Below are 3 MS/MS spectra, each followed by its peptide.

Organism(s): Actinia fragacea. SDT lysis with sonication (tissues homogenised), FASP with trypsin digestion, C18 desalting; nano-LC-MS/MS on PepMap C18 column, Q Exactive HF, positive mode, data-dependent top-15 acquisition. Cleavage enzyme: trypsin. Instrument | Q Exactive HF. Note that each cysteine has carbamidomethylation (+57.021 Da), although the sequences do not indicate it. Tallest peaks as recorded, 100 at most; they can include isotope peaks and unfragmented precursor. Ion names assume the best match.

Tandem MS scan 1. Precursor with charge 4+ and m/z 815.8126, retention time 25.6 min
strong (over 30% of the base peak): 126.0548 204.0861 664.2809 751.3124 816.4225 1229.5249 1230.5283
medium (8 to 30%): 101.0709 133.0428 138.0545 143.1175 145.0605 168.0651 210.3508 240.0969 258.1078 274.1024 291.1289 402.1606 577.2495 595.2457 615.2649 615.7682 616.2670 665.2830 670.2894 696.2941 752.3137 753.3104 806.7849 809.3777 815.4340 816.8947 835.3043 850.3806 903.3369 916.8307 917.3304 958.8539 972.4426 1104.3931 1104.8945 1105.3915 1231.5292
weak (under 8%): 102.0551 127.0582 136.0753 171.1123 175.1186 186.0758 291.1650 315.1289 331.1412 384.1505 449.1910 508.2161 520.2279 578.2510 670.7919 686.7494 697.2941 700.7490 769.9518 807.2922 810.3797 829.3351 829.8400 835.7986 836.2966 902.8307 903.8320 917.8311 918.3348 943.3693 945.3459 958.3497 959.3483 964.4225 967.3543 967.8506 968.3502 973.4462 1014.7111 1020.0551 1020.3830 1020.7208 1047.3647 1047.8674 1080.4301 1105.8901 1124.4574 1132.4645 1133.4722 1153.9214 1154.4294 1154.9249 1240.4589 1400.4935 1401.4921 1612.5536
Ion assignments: [(175.1186, "y1 +R"), (449.1910, "y3 +CN"), (520.2279, "y4 +A"), (577.2495, "y5 +G"), (664.2809, "y6 +S"), (751.3124, "y7 +S"), (850.3806, "y8 +V"), (829.3351, "y15++"), (171.1123, "b2 +AV"), (331.1412, "b3 +C"), (943.3693, "b8"), (1080.4301, "b9 +H"), (1240.4589, "b10 +C"), (1400.4935, "b11 +C"), (700.7490, "b11++"), (1104.3931, "b18++"), (1153.9214, "b19++ +V"), (958.3497, "b16-NH3++"), (143.1175, "a2"), (138.0545, "HexNAc fragment"), (168.0651, "HexNAc-2H2O"), (186.0758, "HexNAc-H2O"), (204.0861, "HexNAc"), (145.0605, "internal SG"), (133.0428, "immonium C(cam)"), (136.0753, "immonium Y"), (578.2510, "y5 iso1"), (665.2830, "y6 iso1"), (752.3137, "y7 iso1"), (753.3104, "y7 iso2"), (829.8400, "y15++ iso1"), (958.8539, "b16-NH3++ iso1"), (959.3483, "b16-NH3++ iso2"), (1104.8945, "b18++ iso1"), (1105.3915, "b18++ iso2"), (1105.8901, "b18++ iso3"), (1154.4294, "b19++ iso1"), (1154.9249, "b19++ iso2"), (1401.4921, "b11 iso1")]
Sequence: AVCCSDHIHCCPNGYTCDVSSGACNR + O-linked sugar of composition HexNAc1 (+203.079 Da) (site open), 90%

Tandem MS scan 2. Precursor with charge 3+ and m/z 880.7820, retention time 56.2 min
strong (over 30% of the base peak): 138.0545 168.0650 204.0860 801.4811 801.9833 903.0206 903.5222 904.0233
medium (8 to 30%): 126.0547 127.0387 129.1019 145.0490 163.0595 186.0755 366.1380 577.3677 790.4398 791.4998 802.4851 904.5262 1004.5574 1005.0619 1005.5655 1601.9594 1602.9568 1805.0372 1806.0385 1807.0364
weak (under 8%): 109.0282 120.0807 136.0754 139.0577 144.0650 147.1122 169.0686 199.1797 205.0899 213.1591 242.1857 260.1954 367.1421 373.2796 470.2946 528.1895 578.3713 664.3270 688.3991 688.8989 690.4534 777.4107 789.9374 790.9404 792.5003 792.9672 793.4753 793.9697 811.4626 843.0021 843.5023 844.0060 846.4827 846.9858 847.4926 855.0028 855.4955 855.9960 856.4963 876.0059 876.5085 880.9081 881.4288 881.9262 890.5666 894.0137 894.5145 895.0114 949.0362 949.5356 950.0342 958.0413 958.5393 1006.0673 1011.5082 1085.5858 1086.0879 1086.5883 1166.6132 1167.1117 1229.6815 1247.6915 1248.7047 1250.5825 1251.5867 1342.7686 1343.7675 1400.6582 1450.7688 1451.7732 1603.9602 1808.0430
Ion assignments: [(147.1122, "y1 +K"), (260.1954, "y2 +L"), (373.2796, "y3 +I"), (577.3677, "y5 +GF"), (690.4534, "y6 +L"), (791.4998, "y7 +T"), (890.5666, "y8 +V"), (1247.6915, "y11 +DQN"), (688.3991, "y12++ +K"), (470.2946, "b4"), (811.4626, "b7 +QNV"), (1229.6815, "b11"), (1342.7686, "b12 +I"), (129.1019, "y1-H2O"), (242.1857, "y2-H2O"), (199.1797, "a2"), (138.0545, "HexNAc fragment"), (144.0650, "HexNAc fragment"), (168.0650, "HexNAc-2H2O"), (186.0755, "HexNAc-H2O"), (204.0860, "HexNAc"), (366.1380, "HexHexNAc"), (528.1895, "Hex2HexNAc"), (801.4811, "Y0++"), (903.0206, "Y1++"), (1004.5574, "Y2++"), (1085.5858, "Y3++"), (1166.6132, "Y4++"), (1601.9594, "Y0"), (1805.0372, "Y1"), (120.0807, "immonium F"), (139.0577, "HexNAc fragment iso1"), (169.0686, "HexNAc-2H2O iso1"), (205.0899, "HexNAc iso1"), (367.1421, "HexHexNAc iso1"), (578.3713, "y5 iso1"), (688.8989, "y12++ iso1"), (792.5003, "y7 iso1"), (801.9833, "Y0++ iso1"), (802.4851, "Y0++ iso2"), (903.5222, "Y1++ iso1"), (904.0233, "Y1++ iso2"), (904.5262, "Y1++ iso3"), (1005.0619, "Y2++ iso1"), (1005.5655, "Y2++ iso2"), (1006.0673, "Y2++ iso3"), (1086.0879, "Y3++ iso1"), (1086.5883, "Y3++ iso2"), (1167.1117, "Y4++ iso1"), (1248.7047, "y11 iso1"), (1343.7675, "b12 iso1"), (1602.9568, "Y0 iso1"), (1603.9602, "Y0 iso2"), (1806.0385, "Y1 iso1"), (1807.0364, "Y1 iso2"), (1808.0430, "Y1 iso3")]
Sequence: LLKDQN[Glycan:HexNAc2Hex3Fuc1]VTLGFILK, 90%
Explained intensity: 77%; Protein: Complement C1q subcomponent subunit B-like isoform X1 (LOC116299674, A0A6P8IDG2)

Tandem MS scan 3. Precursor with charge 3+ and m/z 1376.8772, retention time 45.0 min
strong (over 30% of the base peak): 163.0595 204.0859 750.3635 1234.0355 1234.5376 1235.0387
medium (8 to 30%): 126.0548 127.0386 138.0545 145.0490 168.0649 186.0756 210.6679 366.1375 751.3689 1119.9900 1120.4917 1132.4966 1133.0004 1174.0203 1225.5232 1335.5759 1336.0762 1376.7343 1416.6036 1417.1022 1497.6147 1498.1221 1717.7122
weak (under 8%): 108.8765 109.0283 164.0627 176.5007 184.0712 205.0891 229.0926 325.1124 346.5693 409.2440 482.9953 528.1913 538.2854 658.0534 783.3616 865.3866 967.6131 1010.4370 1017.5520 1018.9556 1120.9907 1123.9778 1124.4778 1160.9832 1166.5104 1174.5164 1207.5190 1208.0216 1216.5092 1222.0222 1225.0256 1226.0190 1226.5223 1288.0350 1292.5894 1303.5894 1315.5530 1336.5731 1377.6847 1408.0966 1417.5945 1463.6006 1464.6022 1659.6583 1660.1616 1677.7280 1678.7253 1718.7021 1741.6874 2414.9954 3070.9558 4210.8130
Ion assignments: [(409.2440, "y3 +YVK"), (538.2854, "y4 +E"), (750.3635, "y6 +PD"), (865.3866, "y7 +D"), (1166.5104, "y10 +DSV"), (1303.5894, "y11 +H"), (1463.6006, "y12 +C"), (1677.7280, "y14 +TI"), (229.0926, "b2 +NN"), (1497.6147, "b13-NH3"), (138.0545, "HexNAc fragment"), (168.0649, "HexNAc-2H2O"), (186.0756, "HexNAc-H2O"), (204.0859, "HexNAc"), (366.1375, "HexHexNAc"), (528.1913, "Hex2HexNAc"), (1132.4966, "Y0++"), (1234.0355, "Y1++"), (1335.5759, "Y2++"), (1416.6036, "Y3++"), (205.0891, "HexNAc iso1"), (751.3689, "y6 iso1"), (1133.0004, "Y0++ iso1"), (1234.5376, "Y1++ iso1"), (1235.0387, "Y1++ iso2"), (1336.0762, "Y2++ iso1"), (1336.5731, "Y2++ iso2"), (1417.1022, "Y3++ iso1"), (1417.5945, "Y3++ iso2"), (1464.6022, "y12 iso1"), (1678.7253, "y14 iso1")]
Sequence: NNPN[Glycan:HexNAc2Hex9]FTICHDSVDPDEYVK, 90%
Explained intensity: 60%; Protein: Mucin-5AC-like (LOC116293413, A0A6P8HLS4)